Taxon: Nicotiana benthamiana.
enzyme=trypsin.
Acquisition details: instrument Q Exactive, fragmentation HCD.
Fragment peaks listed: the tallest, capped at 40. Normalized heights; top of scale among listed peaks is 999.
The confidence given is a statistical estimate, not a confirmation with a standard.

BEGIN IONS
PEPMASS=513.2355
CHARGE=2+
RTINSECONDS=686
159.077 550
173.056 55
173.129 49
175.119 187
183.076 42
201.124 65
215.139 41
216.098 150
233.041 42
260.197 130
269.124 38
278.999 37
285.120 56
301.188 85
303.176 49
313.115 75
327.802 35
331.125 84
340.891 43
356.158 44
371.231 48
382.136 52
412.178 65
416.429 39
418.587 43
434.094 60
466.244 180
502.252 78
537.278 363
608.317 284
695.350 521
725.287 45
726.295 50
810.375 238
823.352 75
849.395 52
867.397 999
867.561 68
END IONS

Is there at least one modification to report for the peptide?
Modifications to report: none.

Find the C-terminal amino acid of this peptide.
Arginine, R.

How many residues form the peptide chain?
10 residues in total.

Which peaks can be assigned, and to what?
175.12 y1 | 303.18 y2 | 466.24 y3 | 537.28 y4 | 608.32 y5 | 695.35 y6 | 810.38 y7 | 867.40 y8 | 159.08 b2 | 216.10 b3 | 331.13 b4 | 849.40 y8-H2O | 313.12 b4-H2O | 173.06 GD internal

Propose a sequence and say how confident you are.
SAGDSAAYQR
Est. probability: 0.99
Lower-ranked matches: none close

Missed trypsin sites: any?
None were missed.

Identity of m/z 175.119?
m/z 175.119 is assigned as y1, that is, the last residue (R), charge 1+.

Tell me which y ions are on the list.
y1, y2, y3, y4, y5, y6, y7 and y8.

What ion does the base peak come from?
m/z 867.397: y8, the last 8 residues (GDSAAYQR), charge 1+.